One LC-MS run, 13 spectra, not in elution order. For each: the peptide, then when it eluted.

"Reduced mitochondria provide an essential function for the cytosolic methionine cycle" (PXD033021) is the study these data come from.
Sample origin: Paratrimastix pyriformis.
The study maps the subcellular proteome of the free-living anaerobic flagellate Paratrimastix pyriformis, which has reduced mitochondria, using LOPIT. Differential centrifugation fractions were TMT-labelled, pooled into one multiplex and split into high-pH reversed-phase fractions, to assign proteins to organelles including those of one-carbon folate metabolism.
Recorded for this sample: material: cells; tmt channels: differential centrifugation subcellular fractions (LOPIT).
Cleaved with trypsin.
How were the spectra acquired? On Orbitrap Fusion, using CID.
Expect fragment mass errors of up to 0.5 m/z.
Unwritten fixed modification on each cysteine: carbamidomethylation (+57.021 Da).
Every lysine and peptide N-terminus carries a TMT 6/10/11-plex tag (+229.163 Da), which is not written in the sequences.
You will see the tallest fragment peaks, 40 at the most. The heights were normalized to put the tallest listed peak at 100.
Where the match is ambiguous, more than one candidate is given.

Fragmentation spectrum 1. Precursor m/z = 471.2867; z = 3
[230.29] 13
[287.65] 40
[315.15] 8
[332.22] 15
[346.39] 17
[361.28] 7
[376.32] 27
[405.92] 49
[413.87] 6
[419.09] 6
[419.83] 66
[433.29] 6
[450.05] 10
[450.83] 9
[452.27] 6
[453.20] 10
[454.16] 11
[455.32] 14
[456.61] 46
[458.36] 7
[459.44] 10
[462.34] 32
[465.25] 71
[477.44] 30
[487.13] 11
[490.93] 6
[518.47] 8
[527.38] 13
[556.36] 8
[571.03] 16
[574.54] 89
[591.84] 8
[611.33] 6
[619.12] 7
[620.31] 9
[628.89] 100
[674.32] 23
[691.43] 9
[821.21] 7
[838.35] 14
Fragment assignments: 376.32: y1 +K, 477.44: y2 +T, 574.54: y3 +P, 287.65: y3^2, 361.28: y4^2 +F, 691.43: b4, 346.39: b4^2, 838.35: b5 +F, 419.83: b5^2, 556.36: y3-18, 527.38: b3-17, 459.44: b6-18^2 or y2-18, 465.25: precursor-18^3
ID: RGTFFPTK (probable)
Elution time: 70.9 minutes

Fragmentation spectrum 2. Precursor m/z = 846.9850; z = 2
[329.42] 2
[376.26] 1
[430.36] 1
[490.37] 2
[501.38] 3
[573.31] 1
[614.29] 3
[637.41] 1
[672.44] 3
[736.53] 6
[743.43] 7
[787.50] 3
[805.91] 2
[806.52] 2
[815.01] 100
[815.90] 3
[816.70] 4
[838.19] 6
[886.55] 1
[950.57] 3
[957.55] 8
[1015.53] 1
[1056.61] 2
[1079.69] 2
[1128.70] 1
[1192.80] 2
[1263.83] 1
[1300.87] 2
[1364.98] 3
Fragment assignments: 376.26: y1 +K, 490.37: y2 +N, 637.41: y3 +M[Oxidation], 736.53: y4 +V, 950.57: y6 +VD, 1079.69: y7 +E, 1364.98: y10 +TAL, 430.36: b2 +VT, 501.38: b3 +A, 614.29: b4 +L, 743.43: b5 +E, 957.55: b7 +VD, 1056.61: b8 +V, 1300.87: b10-17, 838.19: precursor-18^2
ID: VTALEVDVM[Oxidation]NK (secure)
Elution time: 101.1 minutes

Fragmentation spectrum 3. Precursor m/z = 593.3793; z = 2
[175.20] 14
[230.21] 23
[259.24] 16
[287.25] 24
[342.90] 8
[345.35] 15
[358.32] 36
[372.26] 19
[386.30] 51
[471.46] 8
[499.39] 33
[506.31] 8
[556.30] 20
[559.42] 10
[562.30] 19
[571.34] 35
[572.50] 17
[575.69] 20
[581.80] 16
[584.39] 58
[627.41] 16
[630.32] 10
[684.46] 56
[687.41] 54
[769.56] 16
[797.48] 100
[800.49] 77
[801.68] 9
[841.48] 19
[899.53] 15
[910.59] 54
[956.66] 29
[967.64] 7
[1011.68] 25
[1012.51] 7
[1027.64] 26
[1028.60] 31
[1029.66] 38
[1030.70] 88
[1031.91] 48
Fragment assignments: 175.20: y1 +R, 559.42: y5, 630.32: y6 +A, 687.41: y7 +G, 800.49: y8 +I, 899.53: y9 +V, 287.25: b1 +G, 386.30: b2 +V, 499.39: b3 +I, 556.30: b4 +G, 627.41: b5 +A, 684.46: b6 +G, 797.48: b7 +I, 910.59: b8 +L, 1011.68: b9 +T, 506.31: b9^2, 372.26: y3-17, 259.24: a1, 358.32: a2, 471.46: a3, 769.56: a7, 584.39: precursor-18^2, 801.68: y8+i, 1012.51: b9+i
ID: GVIGAGILTR (secure)
Elution time: 96.0 minutes

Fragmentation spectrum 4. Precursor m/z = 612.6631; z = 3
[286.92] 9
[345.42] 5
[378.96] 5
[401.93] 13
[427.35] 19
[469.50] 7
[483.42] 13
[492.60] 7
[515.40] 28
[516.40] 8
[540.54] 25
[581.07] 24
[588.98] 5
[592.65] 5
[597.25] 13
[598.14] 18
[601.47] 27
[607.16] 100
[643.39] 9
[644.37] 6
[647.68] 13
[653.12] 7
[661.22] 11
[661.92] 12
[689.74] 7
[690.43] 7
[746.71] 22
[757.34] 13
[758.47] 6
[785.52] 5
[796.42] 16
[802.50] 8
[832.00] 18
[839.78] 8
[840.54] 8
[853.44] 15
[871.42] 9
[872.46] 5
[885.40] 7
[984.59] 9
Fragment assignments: 515.40: y5, 643.39: y6 +Q, 757.34: y7 +N, 871.42: y8 +N, 286.92: b3^2 +RGE, 802.50: b5 +VM, 401.93: b5^2, 483.42: b6^2 +Y, 540.54: b7^2 +N, 597.25: b8^2 +N, 661.22: b9^2 +Q, 689.74: b10^2 +G, 746.71: b11^2 +L, 785.52: b5-17, 516.40: y5+i, 758.47: y7+i, 872.46: y8+i
ID: RGEVMYNNQGLVAR (secure)
Elution time: 59.4 minutes

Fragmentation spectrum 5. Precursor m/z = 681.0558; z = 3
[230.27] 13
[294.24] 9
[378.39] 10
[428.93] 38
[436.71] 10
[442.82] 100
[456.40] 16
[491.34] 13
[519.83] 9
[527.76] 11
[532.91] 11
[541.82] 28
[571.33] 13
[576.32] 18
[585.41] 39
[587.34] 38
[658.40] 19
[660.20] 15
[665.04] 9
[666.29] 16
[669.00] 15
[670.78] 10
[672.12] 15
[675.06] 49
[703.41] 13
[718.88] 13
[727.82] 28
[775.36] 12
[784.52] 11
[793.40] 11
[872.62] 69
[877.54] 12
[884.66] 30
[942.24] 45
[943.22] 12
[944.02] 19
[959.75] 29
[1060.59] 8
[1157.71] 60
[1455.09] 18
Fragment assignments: 456.40: y4, 587.34: y5 +M, 775.36: y7 +TS, 872.62: y8 +P, 436.71: y8^2, 959.75: y9 +S, 1060.59: y10 +T, 1157.71: y11 +P, 378.39: b3^2 +KPA, 884.66: b4 +E, 442.82: b4^2, 491.34: b5^2 +P, 541.82: b6^2 +T, 585.41: b7^2 +S, 793.40: b11^2, 877.54: b13^2 +PA, 784.52: b11-18^2, 294.24: b1^2 or y5^2, 718.88: y14-18^2 or b10-18^2, 1455.09: b10 or y14, 675.06: precursor-18^3
ID: KPAEPTSPTSMPALR (secure)
Elution time: 76.6 minutes

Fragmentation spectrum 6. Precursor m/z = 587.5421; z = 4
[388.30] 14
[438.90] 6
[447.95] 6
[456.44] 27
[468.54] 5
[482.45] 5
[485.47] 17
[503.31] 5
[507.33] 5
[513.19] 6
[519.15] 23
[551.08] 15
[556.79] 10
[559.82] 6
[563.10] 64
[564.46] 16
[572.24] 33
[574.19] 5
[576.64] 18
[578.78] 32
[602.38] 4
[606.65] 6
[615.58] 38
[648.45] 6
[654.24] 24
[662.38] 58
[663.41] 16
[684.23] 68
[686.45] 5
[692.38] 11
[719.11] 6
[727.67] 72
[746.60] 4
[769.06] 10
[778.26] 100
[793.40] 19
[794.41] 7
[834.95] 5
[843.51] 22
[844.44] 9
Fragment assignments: 388.30: y3 +NVR, 503.31: y4 +D, 551.08: y9^2, 615.58: y10^2 +E, 684.23: y11^2 +H, 456.44: y11^3, 727.67: y12^2 +S, 485.47: y12^3, 778.26: y13^2 +T, 519.15: y13^3, 843.51: y14^2 +M, 662.38: b4, 793.40: b5 +M, 559.82: b8^2 +TSH, 654.24: b15^3, 692.38: b16^3 +N, 769.06: y13-18^2, 663.41: b4+i, 794.41: b5+i
ID: FGEVMTSHERPTGWDNVR (secure)
Elution time: 81.1 minutes

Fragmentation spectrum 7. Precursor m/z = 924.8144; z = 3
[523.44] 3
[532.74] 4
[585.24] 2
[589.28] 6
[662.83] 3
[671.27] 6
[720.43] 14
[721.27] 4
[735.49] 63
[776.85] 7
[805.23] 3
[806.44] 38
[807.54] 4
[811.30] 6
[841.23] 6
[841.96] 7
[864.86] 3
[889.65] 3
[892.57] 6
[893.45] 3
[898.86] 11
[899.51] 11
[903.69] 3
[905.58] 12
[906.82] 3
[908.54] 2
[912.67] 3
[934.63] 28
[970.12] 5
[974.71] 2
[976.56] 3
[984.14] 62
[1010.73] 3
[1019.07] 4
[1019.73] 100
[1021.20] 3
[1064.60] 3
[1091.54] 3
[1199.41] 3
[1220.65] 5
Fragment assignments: 523.44: y2 +M[Oxidation]K, 735.49: y4 +PD, 806.44: y5 +A, 905.58: y6 +V, 976.56: y7 +A, 1091.54: y8 +D, 1220.65: y9 +E, 908.54: b7, 1064.60: b9 +GV, 662.83: b11^2 +IF, 720.43: b12^2 +D, 898.86: b15^2 +IED, 934.63: b16^2 +A, 984.14: b17^2 +V, 1019.73: b18^2 +A, 807.54: y5+i
ID: AGQVHADGVIFDIEDAVAPDM[Oxidation]K (secure)
Elution time: 124.7 minutes

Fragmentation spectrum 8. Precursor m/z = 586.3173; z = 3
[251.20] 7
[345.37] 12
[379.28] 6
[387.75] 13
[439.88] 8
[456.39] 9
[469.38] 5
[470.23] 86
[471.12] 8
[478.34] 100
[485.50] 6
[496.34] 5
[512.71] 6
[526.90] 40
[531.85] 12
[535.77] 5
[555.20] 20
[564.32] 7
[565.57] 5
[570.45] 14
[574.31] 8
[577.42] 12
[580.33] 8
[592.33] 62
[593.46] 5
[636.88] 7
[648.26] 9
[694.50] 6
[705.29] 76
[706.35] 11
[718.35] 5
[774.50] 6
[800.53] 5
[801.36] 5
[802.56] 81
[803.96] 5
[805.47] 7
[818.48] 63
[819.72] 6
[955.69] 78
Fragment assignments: 648.26: y4, 705.29: y5 +G, 818.48: y6 +L, 955.69: y7 +H, 592.33: b3 +TFN, 345.37: b4^2 +P, 802.56: b5 +I, 470.23: b6^2 +H, 526.90: b7^2 +L, 555.20: b8^2 +G, 636.88: b9^2 +Y, 718.35: b10^2 +Y, 564.32: a3, 774.50: a5, 478.34: b2 or y7^2, 580.33: precursor-18^3, 593.46: b3+i, 706.35: y5+i
ID: TFNPIHLGYYFR (secure)
Elution time: 113.8 minutes

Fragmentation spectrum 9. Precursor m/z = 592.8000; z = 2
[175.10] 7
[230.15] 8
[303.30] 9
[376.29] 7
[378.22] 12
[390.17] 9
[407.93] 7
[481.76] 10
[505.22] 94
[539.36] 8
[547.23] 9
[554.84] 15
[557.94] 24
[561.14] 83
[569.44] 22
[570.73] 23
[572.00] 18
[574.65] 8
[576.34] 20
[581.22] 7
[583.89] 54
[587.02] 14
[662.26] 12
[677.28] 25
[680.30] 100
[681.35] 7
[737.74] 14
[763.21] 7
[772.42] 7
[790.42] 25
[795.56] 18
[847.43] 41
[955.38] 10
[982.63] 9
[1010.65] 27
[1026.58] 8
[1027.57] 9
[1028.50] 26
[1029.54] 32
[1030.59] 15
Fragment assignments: 175.10: y1 +R, 680.30: y6, 795.56: y7 +D, 390.17: b1 +C, 505.22: b2 +D, 576.34: b3 +A, 677.28: b4 +T, 790.42: b5 +L, 847.43: b6 +G, 1010.65: b7 +Y, 378.22: y3-17, 772.42: b5-18, 583.89: precursor-18^2, 681.35: y6+i
ID: CDATLGYR (secure)
Elution time: 58.6 minutes

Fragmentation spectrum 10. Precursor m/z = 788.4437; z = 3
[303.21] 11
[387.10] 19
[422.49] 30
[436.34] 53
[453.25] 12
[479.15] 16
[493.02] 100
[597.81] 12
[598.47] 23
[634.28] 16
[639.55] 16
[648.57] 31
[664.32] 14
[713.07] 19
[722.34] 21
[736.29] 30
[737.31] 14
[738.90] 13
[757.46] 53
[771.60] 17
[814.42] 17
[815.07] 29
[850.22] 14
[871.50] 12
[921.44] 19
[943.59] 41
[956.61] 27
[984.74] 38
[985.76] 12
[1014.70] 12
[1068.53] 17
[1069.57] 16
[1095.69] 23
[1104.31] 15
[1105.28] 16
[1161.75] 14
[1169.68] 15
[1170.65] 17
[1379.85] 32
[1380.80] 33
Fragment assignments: 453.25: y3 +YDR, 736.29: y6 +PAD, 921.44: y8 +AN, 1068.53: y9 +F, 1169.68: y10 +T, 1379.85: y12 +PL, 387.10: b3^2 +KQG, 871.50: b4 +V, 436.34: b4^2, 984.74: b5 +L, 493.02: b5^2, 597.81: b7^2 +PL, 648.57: b8^2 +T, 722.34: b9^2 +F, 757.46: b10^2 +A, 814.42: b11^2 +N, 639.55: b8-18^2, 713.07: b9-18^2, 737.31: y6+i, 985.76: b5+i, 1380.80: y12+i
ID: KQGVLPLTFANPADYDR (secure)
Elution time: 112.0 minutes

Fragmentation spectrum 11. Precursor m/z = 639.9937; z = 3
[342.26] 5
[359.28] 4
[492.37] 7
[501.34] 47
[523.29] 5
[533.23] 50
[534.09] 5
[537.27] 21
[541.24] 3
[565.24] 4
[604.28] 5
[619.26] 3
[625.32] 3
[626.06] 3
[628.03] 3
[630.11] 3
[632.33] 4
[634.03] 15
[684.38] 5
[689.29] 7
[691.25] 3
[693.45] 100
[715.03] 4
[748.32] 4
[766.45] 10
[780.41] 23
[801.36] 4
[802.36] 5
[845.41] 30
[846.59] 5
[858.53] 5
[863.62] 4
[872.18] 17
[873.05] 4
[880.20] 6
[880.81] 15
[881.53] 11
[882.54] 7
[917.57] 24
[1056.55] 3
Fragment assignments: 359.28: y3 +PSR, 604.28: y6 +GGM, 691.25: y7 +S, 748.32: y8 +G, 845.41: y9 +P, 501.34: y10^2 +R, 693.45: y14^2, 801.36: y16^2 +TD, 533.23: b3 +STD, 632.33: b4 +V, 689.29: b5 +G, 802.36: b6 +L, 917.57: b7 +D, 537.27: b8^2 +R, 715.03: b13^2, 780.41: b14^2 +M, 872.18: b16^2 +PS, 1056.55: b8-17, 634.03: precursor-18^3, 534.09: b3+i, 846.59: y9+i
ID: STDVGLDRPGSGGMPSR (secure)
Elution time: 61.0 minutes

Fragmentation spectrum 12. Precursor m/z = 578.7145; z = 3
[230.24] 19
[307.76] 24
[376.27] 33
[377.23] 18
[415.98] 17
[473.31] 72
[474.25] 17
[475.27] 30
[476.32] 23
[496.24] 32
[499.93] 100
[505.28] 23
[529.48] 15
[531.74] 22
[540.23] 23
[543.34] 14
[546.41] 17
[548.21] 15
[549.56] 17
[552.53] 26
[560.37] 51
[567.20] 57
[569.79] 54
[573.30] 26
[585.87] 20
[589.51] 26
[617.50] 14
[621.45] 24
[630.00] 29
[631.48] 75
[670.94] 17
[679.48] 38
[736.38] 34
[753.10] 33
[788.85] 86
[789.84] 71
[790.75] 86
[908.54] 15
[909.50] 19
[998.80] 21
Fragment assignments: 376.27: y1 +K, 473.31: y2 +P, 415.98: y3^2 +K, 998.80: y5 +PA, 499.93: y5^2, 630.00: y7^2 +LF, 679.48: y8^2 +V, 589.51: b3 +FVL, 736.38: b4 +F, 631.48: b7^2 +PAK, 670.94: b8-18^2 or y8-17^2, 474.25: y2+i
ID: FVLFPAKPK (secure)
Elution time: 109.2 minutes

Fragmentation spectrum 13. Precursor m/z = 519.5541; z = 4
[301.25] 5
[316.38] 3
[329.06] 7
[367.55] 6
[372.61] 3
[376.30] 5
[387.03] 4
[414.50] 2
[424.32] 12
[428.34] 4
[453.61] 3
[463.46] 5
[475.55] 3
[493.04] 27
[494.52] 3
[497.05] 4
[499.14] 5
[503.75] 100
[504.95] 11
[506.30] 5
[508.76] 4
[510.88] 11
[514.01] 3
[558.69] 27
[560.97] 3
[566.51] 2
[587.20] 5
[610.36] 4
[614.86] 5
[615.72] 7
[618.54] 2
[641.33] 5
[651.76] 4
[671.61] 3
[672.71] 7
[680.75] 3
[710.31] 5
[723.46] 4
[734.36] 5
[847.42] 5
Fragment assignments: 376.30: y1 +K, 493.04: y4^2 +HNK, 558.69: y5^2 +M, 734.36: b4, 847.42: b5 +L, 424.32: b5^2 or y3^2
ID: DLEM[Oxidation]LLMHNKK (probable)
Elution time: 94.6 minutes